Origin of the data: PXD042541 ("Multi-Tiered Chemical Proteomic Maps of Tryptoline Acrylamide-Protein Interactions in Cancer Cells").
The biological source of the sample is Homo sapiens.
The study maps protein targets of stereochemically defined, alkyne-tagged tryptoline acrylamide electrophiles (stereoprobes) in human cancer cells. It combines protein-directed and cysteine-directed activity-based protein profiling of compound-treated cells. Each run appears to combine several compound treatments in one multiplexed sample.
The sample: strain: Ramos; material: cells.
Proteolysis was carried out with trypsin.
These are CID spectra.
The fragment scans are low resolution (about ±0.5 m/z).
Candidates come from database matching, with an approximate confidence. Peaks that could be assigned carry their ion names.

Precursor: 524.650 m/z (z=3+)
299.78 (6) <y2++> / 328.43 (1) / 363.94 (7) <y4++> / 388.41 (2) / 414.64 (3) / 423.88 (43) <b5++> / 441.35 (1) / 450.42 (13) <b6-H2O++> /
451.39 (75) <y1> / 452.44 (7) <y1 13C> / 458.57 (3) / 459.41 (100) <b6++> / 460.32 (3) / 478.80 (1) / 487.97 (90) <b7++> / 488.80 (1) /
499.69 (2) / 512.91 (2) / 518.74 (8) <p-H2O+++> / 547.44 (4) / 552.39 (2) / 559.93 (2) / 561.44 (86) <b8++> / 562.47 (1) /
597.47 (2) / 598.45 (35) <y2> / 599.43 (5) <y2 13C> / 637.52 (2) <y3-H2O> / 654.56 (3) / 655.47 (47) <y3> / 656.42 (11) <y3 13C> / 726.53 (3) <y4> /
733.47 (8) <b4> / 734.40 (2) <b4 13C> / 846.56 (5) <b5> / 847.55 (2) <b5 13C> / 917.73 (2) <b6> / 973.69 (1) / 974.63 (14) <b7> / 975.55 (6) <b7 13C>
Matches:
#1 [TMTpro]-ALEDLAGFK[TMTpro] [toss-up]
#2 [TMTpro]-AIEDLAGFK[TMTpro] [toss-up]
Measured neutral mass: 1570.928 Da